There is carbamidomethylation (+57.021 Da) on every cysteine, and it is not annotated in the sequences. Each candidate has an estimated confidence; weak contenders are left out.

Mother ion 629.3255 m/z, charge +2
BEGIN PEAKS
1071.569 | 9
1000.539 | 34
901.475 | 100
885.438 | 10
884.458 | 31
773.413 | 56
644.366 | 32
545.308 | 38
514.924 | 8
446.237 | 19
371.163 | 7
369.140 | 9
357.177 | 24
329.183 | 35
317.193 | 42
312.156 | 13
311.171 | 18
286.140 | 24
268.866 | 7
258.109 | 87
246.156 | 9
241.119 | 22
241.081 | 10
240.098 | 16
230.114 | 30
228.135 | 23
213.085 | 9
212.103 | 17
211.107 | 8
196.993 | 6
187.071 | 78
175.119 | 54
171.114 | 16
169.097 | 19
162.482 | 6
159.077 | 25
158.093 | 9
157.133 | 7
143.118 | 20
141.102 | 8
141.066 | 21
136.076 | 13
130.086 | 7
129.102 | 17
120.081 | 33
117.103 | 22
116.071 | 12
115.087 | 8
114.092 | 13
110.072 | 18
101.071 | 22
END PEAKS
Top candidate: AN(deam)AVQEVVEAAR
ID confidence: 95%
Mods: deamidation on N2 | Calculated monoisotopic mass: 1256.6361 Da | Error: +0.3 ppm | Matched intensity: 69% | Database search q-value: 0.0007 | Protein: Small ribosomal subunit protein uS2 (rpsB, Q0KA16) | Protein's organism: Cupriavidus necator | Residues whose order the peaks leave open: A1-N2
What each peak is: 901.475 (y8) | 258.109 (b3) | 187.071 (b2) | 773.413 (y7) | 175.119 (y1) | 317.193 (y3) | 545.308 (y5) | 329.183 (a4) | 1000.539 (y9) | 644.366 (y6) | 230.114 (a3) | 159.077 (a2) | 286.140 (N(deam)AV internal) | 357.177 (b4) | 228.135 (VQ internal) | 101.071 (imm Q) | 143.118 (AV-CO internal) | 446.237 (y4) | 240.098 (b3-H2O) | 171.114 (AV internal) | 241.081 (b3-NH3) | 1071.569 (y10) | 158.093 (y1-NH3) | 246.156 (y2)

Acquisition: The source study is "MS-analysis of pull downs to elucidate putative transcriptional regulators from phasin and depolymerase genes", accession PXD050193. Source organism: Cupriavidus necator H16. Recorded for this sample: strain: Re2058/pCB113 (derived from H16); material: promoter pull-down eluate from crude protein extract; medium: mineral salts medium with canola oil and urea; treatment: promoter DNA pull-down. The protease here was trypsin. The measurements were made on Q Exactive HF. Where isotope peaks gave a fragment's charge, it was converted to its singly charged m/z.